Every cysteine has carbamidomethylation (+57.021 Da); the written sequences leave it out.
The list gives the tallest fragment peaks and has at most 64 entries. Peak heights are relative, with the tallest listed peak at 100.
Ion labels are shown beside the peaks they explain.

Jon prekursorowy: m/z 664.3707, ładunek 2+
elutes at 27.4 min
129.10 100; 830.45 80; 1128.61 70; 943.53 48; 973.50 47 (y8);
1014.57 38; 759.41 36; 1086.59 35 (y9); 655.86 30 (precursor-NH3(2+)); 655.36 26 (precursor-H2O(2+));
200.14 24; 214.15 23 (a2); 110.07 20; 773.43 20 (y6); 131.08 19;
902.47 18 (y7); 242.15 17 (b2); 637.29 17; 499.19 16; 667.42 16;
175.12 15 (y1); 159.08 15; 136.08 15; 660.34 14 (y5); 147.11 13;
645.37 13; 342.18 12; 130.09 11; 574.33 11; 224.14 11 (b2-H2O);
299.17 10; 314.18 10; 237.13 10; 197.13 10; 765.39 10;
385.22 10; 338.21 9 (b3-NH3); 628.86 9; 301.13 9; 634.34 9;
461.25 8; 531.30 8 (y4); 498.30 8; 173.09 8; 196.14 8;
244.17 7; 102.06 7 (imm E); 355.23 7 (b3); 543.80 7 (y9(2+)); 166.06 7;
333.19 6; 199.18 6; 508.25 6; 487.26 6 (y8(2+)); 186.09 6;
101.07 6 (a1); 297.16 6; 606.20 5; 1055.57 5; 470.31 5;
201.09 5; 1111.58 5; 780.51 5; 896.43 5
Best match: QLIAELENKNR
Reliability: very high, 99%
Modified residues: none; Formula: C56H98N18O19; Monoisotopic mass: 1326.7256 Da; Error: +1.0 ppm; Share of listed intensity explained: 28%; Bond coverage: 7 of 10; Order taken from the database: Q1-L2, N8-N10
Looks chimeric with: SAETEKEM[+15.9949]ATMKEEFGR, charge 3, m/z 663.97; its peaks: b2 159.08, y4 508.25, y5 637.29, y6 765.39, y7 896.43

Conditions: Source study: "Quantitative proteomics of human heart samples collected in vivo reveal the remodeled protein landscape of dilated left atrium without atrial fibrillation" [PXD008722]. Source species: Homo sapiens. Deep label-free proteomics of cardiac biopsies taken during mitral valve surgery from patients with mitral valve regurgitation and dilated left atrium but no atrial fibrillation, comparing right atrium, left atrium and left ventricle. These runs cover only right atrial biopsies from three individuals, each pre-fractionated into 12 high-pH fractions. The sample: material: right atrium biopsy; clinical group: mitral valve regurgitation; fraction: 4. The protease here was trypsin. Recorded with HCD fragmentation (instrument: Q Exactive).